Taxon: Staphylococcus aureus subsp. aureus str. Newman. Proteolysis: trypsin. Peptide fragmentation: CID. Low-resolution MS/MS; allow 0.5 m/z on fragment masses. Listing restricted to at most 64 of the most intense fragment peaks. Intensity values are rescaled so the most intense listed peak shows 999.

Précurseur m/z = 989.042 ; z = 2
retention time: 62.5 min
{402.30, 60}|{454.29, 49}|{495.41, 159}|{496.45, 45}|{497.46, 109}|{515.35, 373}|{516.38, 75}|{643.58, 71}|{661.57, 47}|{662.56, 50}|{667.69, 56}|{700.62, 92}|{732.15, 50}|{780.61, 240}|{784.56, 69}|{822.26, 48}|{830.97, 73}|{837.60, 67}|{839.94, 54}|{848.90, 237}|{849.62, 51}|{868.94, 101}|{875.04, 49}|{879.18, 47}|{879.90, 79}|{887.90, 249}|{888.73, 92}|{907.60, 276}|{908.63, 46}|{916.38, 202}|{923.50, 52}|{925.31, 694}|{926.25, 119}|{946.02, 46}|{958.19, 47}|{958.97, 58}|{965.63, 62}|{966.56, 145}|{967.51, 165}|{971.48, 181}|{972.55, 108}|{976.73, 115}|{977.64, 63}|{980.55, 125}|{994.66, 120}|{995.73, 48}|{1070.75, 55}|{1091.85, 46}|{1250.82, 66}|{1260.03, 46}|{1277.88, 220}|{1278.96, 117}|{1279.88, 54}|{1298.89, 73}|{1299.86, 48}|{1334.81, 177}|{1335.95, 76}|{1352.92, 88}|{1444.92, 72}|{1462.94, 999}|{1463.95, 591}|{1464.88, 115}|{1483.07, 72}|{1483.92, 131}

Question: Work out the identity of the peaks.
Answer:
mz,ion
515.35,y5
643.58,y6 +K
700.62,y7 +G
1070.75,y10 +SPW
1298.89,y12 +PM
848.90,y16^2
495.41,b5
907.60,b9
994.66,b10 +S
1277.88,b12 +PW
1334.81,b13 +G
1462.94,b14 +K
780.61,b15^2 +P
916.38,b18^2 +TLG
497.46,y5-H2O
965.63,y9-H2O
661.57,b7-H2O
662.56,b7-NH3
976.73,b10-H2O
1444.92,b14-H2O
966.56,y9-NH3 or a10
496.45,b5 isotope
516.38,y5 isotope
908.63,b9 isotope
995.73,b10 isotope
1278.96,b12 isotope
1299.86,y12 isotope
1335.95,b13 isotope
1463.95,b14 isotope

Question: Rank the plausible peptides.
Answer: APIGRPSPMSPWGKPTLGK
Probability: 99%

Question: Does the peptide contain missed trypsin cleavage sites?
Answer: Zero.

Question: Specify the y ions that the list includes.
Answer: y5, y6, y7, y10, y12 and y16.